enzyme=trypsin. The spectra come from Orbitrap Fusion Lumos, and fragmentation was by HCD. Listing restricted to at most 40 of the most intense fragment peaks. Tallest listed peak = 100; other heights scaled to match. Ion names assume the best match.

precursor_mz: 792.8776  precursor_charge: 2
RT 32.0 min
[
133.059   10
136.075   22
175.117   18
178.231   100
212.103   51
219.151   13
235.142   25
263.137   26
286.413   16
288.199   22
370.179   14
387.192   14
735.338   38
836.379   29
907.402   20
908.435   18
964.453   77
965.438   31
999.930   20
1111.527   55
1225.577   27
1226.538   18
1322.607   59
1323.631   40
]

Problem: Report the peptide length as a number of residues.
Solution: Peptide length = 14 residues.

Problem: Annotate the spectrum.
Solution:
136.075,imm Y
175.117,y1
212.103,int PN
235.142,a2
263.137,b2
370.179,y3-NH3
387.192,y3
735.338,y6
836.379,y7
964.453,y9
1111.527,y10
1225.577,y11
1322.607,y12

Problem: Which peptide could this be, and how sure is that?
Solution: YVPNFGATGYQPDR
Match probability: 99%